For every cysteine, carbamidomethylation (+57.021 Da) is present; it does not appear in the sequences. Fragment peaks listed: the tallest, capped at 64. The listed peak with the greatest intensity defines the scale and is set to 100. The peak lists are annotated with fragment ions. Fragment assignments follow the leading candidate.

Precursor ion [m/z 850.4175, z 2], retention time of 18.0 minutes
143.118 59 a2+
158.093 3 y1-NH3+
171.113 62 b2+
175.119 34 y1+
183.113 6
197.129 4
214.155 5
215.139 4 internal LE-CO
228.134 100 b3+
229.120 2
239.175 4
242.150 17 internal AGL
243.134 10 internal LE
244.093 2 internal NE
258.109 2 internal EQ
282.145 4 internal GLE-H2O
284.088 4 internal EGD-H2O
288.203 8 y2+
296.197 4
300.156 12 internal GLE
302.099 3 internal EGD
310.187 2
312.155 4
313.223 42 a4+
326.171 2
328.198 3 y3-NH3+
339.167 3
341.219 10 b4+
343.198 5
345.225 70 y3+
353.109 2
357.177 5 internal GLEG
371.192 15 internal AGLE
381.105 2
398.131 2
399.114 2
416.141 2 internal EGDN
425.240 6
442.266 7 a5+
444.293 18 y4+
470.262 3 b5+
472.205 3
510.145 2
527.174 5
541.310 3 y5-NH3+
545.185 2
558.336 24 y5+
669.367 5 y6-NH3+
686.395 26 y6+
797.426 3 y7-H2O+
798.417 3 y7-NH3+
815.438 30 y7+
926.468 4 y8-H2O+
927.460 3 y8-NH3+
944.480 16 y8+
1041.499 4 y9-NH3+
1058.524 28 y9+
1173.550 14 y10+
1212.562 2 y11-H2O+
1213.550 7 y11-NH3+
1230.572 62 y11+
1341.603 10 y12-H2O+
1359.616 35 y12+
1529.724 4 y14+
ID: VAGLEGDNEEQNVGIR (99%)
Modifications: none
Monoisotopic mass: 1698.8173 Da
Bonds covered: 14 of 15
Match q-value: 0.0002
Source protein: Chaperonin GroEL (groL, A0ABD4KMS5)
Protein's organism: Vibrio anguillarum
Measured neutral mass: 1698.820 Da

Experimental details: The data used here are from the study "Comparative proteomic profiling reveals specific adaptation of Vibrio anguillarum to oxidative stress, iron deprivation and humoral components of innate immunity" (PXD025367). The sample was prepared from Vibrio anguillarum. The digestion used trypsin. Instrument and fragmentation method: Q Exactive, HCD.